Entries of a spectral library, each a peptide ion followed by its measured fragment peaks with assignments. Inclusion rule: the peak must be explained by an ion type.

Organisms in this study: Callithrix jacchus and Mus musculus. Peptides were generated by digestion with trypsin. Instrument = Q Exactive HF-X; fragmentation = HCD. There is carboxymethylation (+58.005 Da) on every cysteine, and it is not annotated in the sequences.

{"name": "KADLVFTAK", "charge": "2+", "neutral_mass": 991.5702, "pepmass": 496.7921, "peak_list": [[72.081, 49, "Imm-V"], [74.060, 17, "Imm-T"], [84.081, 100, "Imm-K-NH3"], [86.097, 91, "Imm-L/I"], [88.040, 5, "Imm-D"], [101.107, 7, "a_1"], [120.081, 13, "Imm-F"], [129.102, 83, "y_1-H2O"], [130.086, 16, "y_1-NH3"], [147.113, 33, "y_1"], [183.113, 5, "b_2-NH3"], [200.139, 9, "b_2"], [201.123, 11, "y_2-NH3"], [218.149, 13, "y_2"], [225.123, 5, "y_4-NH3++"], [319.197, 8, "y_3"], [466.263, 4, "y_4"], [793.439, 6, "y_7"], [864.479, 10, "y_8"]]}
Probability correct: 99%

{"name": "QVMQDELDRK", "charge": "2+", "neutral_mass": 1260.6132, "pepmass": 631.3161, "peak_list": [[101.071, 6, "a_1"], [102.055, 5, "Imm-E"], [104.053, 20, "Imm-M"], [129.102, 100, "y_1-H2O"], [130.086, 6, "y_1-NH3"], [147.112, 16, "y_1"], [200.139, 23, "a_2"], [210.124, 8, "b_2-H2O"], [228.135, 13, "b_2"], [303.214, 11, "y_2"], [400.232, 17, "y_3-H2O"], [531.323, 4, "y_4"], [622.800, 9, "prec-NH3++"], [660.370, 6, "y_5"], [775.386, 9, "y_6"], [886.427, 5, "y_7-NH3"], [903.447, 7, "y_7"], [1034.486, 11, "y_8"]]}
Probability correct: 99%

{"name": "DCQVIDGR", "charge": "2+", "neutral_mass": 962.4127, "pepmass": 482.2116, "peak_list": [[72.081, 9, "Imm-V"], [84.045, 8, "Imm-Q-NH3"], [86.097, 100, "Imm-L/I"], [88.040, 4, "a_1"], [101.071, 25, "Imm-Q"], [158.092, 2, "y_1-NH3"], [175.119, 7, "y_1"], [232.141, 13, "y_2"], [249.054, 12, "a_2"], [277.048, 3, "b_2"], [347.167, 6, "y_3"], [405.109, 2, "b_3"], [460.251, 7, "y_4"], [559.317, 8, "y_5"]]}
Probability correct: 99%

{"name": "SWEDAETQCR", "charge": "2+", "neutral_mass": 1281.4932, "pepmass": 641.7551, "peak_list": [[102.055, 8, "Imm-E"], [159.092, 11, "Imm-W"], [175.120, 11, "y_1"], [246.124, 100, "a_2"], [274.119, 72, "b_2"], [336.133, 6, "y_2"], [403.161, 4, "b_3"], [464.194, 5, "y_3"], [565.241, 19, "y_4"], [694.283, 19, "y_5"], [765.318, 32, "y_6"], [880.346, 36, "y_7"], [991.370, 9, "y_8-H2O"], [1009.387, 65, "y_8"]]}
Probability correct: 99%

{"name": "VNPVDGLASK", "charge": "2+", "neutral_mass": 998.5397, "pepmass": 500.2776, "peak_list": [[70.065, 40, "Imm-P"], [72.081, 100, "Imm-V"], [84.081, 4, "Imm-K-NH3"], [86.097, 8, "Imm-L/I"], [129.102, 4, "y_1-H2O"], [147.113, 4, "y_1"], [169.133, 23, "internal PV-CO"], [186.124, 13, "a_2"], [197.092, 23, "b_2-NH3"], [197.129, 8, "internal PV"], [214.118, 33, "b_2"], [234.145, 6, "y_2"], [286.140, 3, "internal DGL"], [305.182, 8, "y_3"], [312.154, 5, "internal PVD"], [357.176, 4, "internal DGLA"], [369.179, 3, "internal PVDG"], [393.720, 7, "y_8++"], [475.287, 8, "y_5"], [482.262, 5, "internal PVDGL"], [553.294, 5, "internal PVDGLA"], [590.313, 25, "y_6"], [689.379, 8, "y_7"], [786.430, 34, "y_8"]]}
Probability correct: 99%